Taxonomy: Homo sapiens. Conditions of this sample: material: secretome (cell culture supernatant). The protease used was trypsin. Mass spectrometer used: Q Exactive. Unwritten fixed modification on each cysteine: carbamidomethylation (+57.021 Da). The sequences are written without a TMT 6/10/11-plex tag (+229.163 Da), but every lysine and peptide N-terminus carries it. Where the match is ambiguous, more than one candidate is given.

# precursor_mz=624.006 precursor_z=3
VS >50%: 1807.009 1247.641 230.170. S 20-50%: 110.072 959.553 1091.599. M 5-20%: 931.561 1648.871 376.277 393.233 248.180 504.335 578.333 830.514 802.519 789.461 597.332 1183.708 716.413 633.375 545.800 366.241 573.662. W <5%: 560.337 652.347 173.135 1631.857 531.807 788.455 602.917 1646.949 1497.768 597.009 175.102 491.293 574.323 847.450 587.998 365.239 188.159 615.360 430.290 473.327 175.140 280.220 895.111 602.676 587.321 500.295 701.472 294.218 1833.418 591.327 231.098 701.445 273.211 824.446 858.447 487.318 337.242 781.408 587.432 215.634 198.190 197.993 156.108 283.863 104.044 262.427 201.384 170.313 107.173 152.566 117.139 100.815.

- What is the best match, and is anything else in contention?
  KNEEMM(ox)EQK
Confidence: probable, 95%

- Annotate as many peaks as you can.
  [(230.170, "cleaved tag"), (294.218, "b1++"), (376.277, "y1"), (504.335, "y2"), (545.800, "b5++"), (587.432, "b1"), (602.676, "prec-CH4SO+++"), (615.360, "y3-H2O"), (633.375, "y3"), (701.472, "b2"), (716.413, "y4-CH4SO"), (802.519, "a3"), (830.514, "b3"), (847.450, "y5-CH4SO"), (931.561, "a4"), (959.553, "b4")]